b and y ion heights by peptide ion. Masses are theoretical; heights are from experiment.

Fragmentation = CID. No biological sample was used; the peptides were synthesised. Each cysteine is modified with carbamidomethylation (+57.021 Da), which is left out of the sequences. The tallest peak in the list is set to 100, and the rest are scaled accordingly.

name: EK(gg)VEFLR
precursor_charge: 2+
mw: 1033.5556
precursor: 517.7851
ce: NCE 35
peak_mz: [175.119,288.203,332.195,372.188,374.187,430.729,435.271,453.264,471.256,564.314,600.299,663.382,747.367,860.451,905.520]
intensity: [36,61,2,20,1,4,54,61,17,81,5,100,13,19,1]
annotation: ["y1","y2","y5^2","b2","b5^2","b6^2","y3","y6^2","b3","y4","b4","y5","b5","b6","y6"]

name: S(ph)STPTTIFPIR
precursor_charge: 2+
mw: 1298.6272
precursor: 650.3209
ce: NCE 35
peak_mz: [255.038,288.203,356.085,385.256,424.255,472.782,523.306,532.324,554.186,645.408,655.233,746.456,768.318,847.504,915.386,944.556,1125.523]
intensity: [5,1,9,30,1,19,9,100,7,4,2,5,20,2,7,58,2]
annotation: ["b2","y2","b3","y3","y7^2","y8^2","y9^2","y4","b5","y5","b6","y6","b7","y7","b8","y8","b10"]

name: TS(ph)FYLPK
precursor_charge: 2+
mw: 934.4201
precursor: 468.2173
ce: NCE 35
peak_mz: [147.113,244.166,260.660,269.053,334.194,357.250,416.122,417.694,520.313,579.185,667.381,692.269,789.322,834.380]
intensity: [9,100,2,22,6,46,7,6,30,31,62,29,3,10]
annotation: ["y1","y2","y4^2","b2","y5^2","y3","b3","y6^2","y4","b4","y5","b5","b6","y6"]

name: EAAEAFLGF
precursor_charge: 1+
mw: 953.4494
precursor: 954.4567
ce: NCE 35
peak_mz: [272.124,401.167,472.204,483.260,554.297,619.272,683.340,732.356,754.377,789.378]
intensity: [2,3,7,5,5,32,5,100,5,67]
annotation: ["b3","b4","b5","y4","y5","b6","y6","b7","y7","b8"]